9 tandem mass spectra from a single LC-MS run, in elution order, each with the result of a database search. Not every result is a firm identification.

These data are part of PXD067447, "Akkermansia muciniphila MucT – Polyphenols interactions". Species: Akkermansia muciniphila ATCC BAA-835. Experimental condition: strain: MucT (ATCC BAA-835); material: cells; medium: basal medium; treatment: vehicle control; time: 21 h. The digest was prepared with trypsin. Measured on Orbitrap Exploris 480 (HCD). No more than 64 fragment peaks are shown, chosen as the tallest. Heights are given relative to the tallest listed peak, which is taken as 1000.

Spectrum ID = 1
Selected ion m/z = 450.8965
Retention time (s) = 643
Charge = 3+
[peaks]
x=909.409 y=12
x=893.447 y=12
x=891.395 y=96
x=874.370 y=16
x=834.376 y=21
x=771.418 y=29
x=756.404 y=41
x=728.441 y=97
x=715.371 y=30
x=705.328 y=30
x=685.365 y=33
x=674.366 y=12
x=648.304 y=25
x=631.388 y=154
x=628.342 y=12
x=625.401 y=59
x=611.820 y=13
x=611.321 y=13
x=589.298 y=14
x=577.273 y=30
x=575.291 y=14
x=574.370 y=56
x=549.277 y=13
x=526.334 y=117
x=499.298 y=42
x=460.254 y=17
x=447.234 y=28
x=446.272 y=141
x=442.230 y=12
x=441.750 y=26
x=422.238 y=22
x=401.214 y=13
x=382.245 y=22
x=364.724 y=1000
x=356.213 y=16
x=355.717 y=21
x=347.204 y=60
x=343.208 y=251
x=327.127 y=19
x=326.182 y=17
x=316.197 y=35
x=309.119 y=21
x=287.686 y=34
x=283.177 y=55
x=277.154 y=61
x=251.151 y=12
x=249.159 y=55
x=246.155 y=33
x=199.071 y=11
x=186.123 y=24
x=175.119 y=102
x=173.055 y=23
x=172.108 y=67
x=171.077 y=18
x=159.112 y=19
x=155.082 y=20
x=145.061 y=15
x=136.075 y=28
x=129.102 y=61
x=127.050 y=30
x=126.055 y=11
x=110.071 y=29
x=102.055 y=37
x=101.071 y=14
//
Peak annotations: y1 = 175.119, y2 = 246.155, y3 = 343.208, y3²⁺ = 172.108, y5 = 499.298, y6 = 628.342, y7 = 685.365, y8 = 756.404, y9²⁺ = 447.234, y12²⁺ = 611.321, b9 = 909.409, y3-NH3 = 326.182, b2-H2O = 199.071, b3-H2O = 327.127, b5-H2O = 577.273, b6-H2O = 648.304, b7-H2O = 705.328, b8-H2O = 834.376, b9-H2O = 891.395, a1 = 102.055, immonium Q = 101.071, immonium H = 110.071, y12²⁺ M+1 = 611.820
Likeliest peptide: ESQLHAGEGVPAR
Chance of being right: 0.99

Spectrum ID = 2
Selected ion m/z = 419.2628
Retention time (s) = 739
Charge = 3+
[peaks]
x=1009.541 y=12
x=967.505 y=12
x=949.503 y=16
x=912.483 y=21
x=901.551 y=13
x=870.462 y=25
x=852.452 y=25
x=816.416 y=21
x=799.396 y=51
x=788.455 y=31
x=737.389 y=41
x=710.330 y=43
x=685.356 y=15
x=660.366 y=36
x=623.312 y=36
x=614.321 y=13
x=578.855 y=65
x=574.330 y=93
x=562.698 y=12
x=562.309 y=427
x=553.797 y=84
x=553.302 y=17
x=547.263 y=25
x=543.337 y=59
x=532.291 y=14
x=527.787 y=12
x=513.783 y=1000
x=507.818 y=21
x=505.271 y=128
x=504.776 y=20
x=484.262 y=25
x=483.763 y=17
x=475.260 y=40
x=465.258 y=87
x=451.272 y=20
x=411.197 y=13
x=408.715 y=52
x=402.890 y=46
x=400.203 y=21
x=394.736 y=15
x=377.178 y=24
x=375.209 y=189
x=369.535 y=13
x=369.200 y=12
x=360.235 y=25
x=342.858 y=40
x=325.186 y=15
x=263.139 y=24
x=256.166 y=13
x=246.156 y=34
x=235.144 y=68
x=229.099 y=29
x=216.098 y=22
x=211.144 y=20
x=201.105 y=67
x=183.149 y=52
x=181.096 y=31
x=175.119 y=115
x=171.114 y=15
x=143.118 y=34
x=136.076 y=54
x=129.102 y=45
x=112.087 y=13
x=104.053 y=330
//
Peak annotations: y5 = 660.366, y6 = 788.455, y6²⁺ = 394.736, y7 = 901.551, y7²⁺ = 451.272, y8²⁺ = 507.818, y9²⁺ = 543.337, y10²⁺ = 578.855, b2 = 171.114, y1-H2O = 129.102, a2 = 143.118, immonium R-NH3 = 112.087
Likeliest peptide: VAALIKEEVRK
Chance of being right: 0.90

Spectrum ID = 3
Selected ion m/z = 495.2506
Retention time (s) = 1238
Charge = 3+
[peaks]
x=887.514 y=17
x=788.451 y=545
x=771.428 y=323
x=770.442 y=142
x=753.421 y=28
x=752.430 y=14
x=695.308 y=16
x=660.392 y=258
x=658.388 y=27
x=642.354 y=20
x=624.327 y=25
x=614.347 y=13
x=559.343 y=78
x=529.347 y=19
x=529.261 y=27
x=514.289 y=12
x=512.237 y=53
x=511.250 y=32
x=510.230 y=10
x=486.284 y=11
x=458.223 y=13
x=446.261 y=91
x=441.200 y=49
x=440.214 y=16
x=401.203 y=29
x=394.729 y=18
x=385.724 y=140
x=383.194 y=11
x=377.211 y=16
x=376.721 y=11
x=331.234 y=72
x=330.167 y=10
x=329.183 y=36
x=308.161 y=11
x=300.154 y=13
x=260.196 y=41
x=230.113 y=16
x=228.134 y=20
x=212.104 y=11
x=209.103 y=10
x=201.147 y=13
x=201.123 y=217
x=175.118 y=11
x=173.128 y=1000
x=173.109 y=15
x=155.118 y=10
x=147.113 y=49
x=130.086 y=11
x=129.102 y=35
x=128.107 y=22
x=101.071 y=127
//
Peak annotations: y1 = 175.118, y3²⁺ = 201.147, y4 = 529.347, y5 = 658.388, b2 = 209.103, b5 = 510.230, b7 = 695.308, immonium Q = 101.071
Likeliest peptide: HAAETGQMEQLIR
Chance of being right: 0.90
Probable second peptide in the scan: TVQTLDALK (2+, m/z 494.79): y1 = 147.113, b2 = 201.123, y2 = 260.196, b3 = 329.183, y3 = 331.234, y4 = 446.261, y5 = 559.343, y6 = 660.392, y7 = 788.451, y8 = 887.514

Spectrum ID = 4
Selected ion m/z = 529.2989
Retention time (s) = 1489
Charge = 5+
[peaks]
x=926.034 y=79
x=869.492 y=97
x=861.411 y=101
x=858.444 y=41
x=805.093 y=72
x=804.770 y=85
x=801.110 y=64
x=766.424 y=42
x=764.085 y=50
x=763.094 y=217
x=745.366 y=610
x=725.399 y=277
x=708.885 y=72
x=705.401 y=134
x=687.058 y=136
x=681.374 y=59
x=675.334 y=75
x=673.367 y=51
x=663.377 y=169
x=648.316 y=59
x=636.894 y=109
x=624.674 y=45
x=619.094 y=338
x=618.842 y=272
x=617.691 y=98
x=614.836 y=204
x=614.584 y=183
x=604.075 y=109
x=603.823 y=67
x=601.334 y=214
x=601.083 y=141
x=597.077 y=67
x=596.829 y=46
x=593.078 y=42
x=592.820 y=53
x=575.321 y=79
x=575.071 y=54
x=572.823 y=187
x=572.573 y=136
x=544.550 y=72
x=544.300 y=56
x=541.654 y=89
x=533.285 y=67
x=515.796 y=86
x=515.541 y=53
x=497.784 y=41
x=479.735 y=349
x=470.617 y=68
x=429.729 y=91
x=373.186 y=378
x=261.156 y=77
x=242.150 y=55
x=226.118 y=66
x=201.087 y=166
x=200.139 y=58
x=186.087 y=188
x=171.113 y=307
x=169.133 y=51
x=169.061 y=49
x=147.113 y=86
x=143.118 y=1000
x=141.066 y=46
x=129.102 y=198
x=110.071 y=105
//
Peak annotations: y1 = 147.113, y2 = 261.156, y11²⁺ = 636.894, y12³⁺ = 470.617, y15³⁺ = 541.654, y16²⁺ = 869.492, y17²⁺ = 926.034, y17³⁺ = 617.691, y18³⁺ = 663.377, y19³⁺ = 687.058, y20³⁺ = 725.399, y21³⁺ = 763.094, y22³⁺ = 801.110, b2 = 171.113, b3 = 242.150, y1-H2O = 129.102, a2 = 143.118, immonium H = 110.071
Likeliest peptide: GLANLDAHLDAAAHYKRPVVVAVNK
Chance of being right: 0.99
Probable second peptide in the scan: EALPDGMGIR (2+, m/z 529.77): b2 = 201.087, y5 = 533.285, y6 = 648.316, y7 = 745.366, y8 = 858.444

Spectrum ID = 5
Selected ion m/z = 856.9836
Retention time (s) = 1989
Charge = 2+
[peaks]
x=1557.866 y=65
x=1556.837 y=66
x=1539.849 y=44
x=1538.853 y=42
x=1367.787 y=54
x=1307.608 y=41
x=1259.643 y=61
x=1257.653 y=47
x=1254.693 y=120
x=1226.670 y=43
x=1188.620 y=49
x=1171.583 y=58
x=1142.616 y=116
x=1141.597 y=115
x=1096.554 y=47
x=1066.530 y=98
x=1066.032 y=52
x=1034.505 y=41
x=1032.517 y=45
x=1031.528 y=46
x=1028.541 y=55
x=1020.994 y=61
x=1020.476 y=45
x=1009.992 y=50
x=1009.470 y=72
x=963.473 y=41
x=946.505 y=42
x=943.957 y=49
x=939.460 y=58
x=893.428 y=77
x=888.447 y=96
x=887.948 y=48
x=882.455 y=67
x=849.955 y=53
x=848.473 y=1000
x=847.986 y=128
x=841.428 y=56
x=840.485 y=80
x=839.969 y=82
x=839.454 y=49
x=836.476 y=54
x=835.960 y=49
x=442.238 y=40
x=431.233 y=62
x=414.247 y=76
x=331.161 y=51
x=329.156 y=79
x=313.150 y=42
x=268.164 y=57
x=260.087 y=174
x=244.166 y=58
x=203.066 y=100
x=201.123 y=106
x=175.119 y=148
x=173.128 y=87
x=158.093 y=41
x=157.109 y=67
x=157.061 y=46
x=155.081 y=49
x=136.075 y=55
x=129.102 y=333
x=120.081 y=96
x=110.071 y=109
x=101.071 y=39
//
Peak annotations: y1 = 175.119, y9 = 946.505, y11 = 1188.620, y12 = 1259.643, y15 = 1556.837, b10 = 1028.541, b11 = 1141.597, b12 = 1254.693, b13 = 1367.787, b15 = 1538.853, y1-H2O = 157.109, y1-NH3 = 158.093, y3-NH3 = 329.156, y4-NH3 = 442.238, y11-NH3 = 1171.583, y15-NH3 = 1539.849, prec-H2O²⁺ = 847.986, prec-NH3²⁺ = 848.473, immonium Q = 101.071
Likeliest peptide: RALLANQACSLILNGR
Chance of being right: 0.99

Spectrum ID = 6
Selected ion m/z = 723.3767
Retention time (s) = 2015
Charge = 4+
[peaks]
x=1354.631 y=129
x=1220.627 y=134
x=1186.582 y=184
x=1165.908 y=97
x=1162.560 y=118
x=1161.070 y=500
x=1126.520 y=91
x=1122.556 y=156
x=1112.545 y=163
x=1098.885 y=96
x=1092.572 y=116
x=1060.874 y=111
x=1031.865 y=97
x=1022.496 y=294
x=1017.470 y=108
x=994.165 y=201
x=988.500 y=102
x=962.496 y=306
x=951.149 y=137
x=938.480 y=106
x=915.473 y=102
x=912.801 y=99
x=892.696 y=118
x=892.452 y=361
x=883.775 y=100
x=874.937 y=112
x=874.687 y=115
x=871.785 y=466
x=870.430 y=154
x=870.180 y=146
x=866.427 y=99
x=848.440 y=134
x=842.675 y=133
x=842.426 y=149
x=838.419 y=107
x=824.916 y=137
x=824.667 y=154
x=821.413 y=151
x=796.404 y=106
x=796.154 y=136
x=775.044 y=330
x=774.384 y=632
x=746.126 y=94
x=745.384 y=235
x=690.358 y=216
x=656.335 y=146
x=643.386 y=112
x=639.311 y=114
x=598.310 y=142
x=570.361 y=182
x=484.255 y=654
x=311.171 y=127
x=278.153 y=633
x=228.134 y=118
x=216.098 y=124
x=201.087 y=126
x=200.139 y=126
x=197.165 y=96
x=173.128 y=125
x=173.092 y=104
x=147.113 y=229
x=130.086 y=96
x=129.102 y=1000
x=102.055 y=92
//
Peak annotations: y1 = 147.113, y2 = 278.153, y8²⁺ = 484.255, y10²⁺ = 598.310, y19²⁺ = 1112.545, y20²⁺ = 1161.070, y20³⁺ = 774.384, y24³⁺ = 883.775, b6 = 570.361, b16²⁺ = 848.440, b18²⁺ = 962.496, b24³⁺ = 871.785, y1-H2O = 129.102, y1-NH3 = 130.086, GAS internal = 216.098, immonium E = 102.055
Likeliest peptide: KIGASLPPSMEDRVVDIDLRGTFDMK
Chance of being right: 0.90
Probable second peptide in the scan: LLGATVFPIESGSR (2+, m/z 723.91): y7 = 745.384, y8 = 892.452, y10 = 1092.572, y12 = 1220.627

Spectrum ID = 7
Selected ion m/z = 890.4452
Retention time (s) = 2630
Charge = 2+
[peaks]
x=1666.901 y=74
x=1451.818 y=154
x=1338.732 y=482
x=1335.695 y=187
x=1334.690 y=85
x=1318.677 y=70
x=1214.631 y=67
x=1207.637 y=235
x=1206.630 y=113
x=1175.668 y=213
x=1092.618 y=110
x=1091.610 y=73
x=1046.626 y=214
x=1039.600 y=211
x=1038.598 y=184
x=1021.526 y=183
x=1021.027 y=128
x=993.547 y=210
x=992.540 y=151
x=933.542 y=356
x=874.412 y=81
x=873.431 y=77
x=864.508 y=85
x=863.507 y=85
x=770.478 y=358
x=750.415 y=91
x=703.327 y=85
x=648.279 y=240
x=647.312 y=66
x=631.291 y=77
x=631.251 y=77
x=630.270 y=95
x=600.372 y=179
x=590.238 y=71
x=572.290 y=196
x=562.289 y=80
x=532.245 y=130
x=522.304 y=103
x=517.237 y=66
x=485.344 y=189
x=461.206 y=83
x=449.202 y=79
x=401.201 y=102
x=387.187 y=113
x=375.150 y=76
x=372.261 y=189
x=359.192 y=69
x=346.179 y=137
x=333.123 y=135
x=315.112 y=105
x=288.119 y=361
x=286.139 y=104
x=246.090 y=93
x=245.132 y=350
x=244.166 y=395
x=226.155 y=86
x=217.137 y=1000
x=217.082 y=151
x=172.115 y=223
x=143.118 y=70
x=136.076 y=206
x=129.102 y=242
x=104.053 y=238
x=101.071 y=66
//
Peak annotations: y4 = 522.304, y6 = 750.415, y7 = 863.507, y8 = 992.540, y9 = 1091.610, y10 = 1206.630, y11 = 1334.690, b2 = 246.090, b3 = 333.123, b3-H2O = 315.112, immonium Q = 101.071, immonium M = 104.053, immonium Y = 136.076, y7 M+1 = 864.508
Likeliest peptide: MNSLQDVEIIDALYR
Chance of being right: 0.90
Probable second peptide in the scan: MLTDAVTSDASQIYELYGIDIKPK (3+, m/z 891.12): y2 = 244.166, b2 = 245.132, b3 = 346.179, y3 = 372.261, b4 = 461.206, y4 = 485.344, b5 = 532.245, y5 = 600.372, y7 = 770.478, y8 = 933.542, y9 = 1046.626, y10 = 1175.668, y11 = 1338.732, y12 = 1451.818, y14 = 1666.901

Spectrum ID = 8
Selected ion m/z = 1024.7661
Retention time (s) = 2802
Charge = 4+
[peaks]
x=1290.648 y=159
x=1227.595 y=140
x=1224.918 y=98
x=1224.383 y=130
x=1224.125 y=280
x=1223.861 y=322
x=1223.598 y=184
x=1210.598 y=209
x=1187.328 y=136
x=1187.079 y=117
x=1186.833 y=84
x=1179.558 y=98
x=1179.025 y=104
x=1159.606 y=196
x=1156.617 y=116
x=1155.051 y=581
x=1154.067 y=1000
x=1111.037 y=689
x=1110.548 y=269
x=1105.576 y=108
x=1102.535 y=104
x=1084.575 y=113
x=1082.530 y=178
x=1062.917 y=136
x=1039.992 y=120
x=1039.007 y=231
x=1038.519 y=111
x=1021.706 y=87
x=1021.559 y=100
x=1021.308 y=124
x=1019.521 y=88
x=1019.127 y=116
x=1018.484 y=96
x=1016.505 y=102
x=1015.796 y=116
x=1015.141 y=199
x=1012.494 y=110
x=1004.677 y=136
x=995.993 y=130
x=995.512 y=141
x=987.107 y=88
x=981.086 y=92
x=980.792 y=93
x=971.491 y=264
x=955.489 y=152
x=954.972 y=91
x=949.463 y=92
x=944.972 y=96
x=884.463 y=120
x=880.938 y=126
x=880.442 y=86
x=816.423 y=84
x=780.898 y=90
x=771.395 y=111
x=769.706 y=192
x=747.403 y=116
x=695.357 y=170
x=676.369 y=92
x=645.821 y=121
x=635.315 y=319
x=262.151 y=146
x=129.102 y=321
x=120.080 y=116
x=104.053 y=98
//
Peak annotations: y5 = 635.315, y10 = 1223.598, y18²⁺ = 954.972, y19²⁺ = 1012.494, y22²⁺ = 1154.067, y22³⁺ = 769.706, y23²⁺ = 1210.598, b10 = 949.463, b12 = 1159.606, b13 = 1290.648, a2 = 129.102, immonium M = 104.053, immonium F = 120.080
Likeliest peptide: VGIGSSVGEYPLMVTSVLPGEDGSTVVAGNAVRFDPESFR
Chance of being right: 0.60

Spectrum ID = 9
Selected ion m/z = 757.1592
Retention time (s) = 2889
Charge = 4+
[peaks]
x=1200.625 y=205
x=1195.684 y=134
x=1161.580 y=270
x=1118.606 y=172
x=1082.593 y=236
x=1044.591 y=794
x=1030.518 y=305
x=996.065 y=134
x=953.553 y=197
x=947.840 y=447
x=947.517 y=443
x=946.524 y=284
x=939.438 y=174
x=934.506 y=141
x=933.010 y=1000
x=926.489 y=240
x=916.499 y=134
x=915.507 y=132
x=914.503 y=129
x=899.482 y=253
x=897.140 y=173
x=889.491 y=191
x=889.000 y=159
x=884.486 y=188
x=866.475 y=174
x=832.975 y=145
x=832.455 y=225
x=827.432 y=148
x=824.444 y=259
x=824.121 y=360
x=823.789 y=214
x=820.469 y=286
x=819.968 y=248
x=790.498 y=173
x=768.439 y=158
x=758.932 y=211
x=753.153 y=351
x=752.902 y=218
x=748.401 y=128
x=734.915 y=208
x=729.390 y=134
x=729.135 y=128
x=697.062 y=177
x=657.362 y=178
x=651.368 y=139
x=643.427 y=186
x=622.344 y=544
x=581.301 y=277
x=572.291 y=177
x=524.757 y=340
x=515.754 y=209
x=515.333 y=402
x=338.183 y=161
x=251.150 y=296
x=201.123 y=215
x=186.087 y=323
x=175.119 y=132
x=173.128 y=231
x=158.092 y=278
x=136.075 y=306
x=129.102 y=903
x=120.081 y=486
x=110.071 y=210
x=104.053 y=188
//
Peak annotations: y1 = 175.119, y5 = 515.333, y6 = 643.427, y7 = 790.498, y8 = 953.553, y9 = 1082.593, y10 = 1195.684, y13²⁺ = 734.915, y15²⁺ = 819.968, y16²⁺ = 884.486, y17²⁺ = 933.010, y17³⁺ = 622.344, y22³⁺ = 823.789, y23³⁺ = 866.475, y25³⁺ = 947.517, b2 = 186.087, b9²⁺ = 524.757, b10 = 1161.580, b10²⁺ = 581.301, b9-H2O²⁺ = 515.754, b10-H2O²⁺ = 572.291, a2 = 158.092, prec-NH3⁴⁺ = 752.902, immonium H = 110.071, immonium F = 120.081, immonium Y = 136.075, prec-NH3⁴⁺ M+1 = 753.153, y15²⁺ M+1 = 820.469, y22³⁺ M+1 = 824.121
Likeliest peptide: NAGWQPRHTLPEGLATTLEYFKGILGR
Chance of being right: 0.99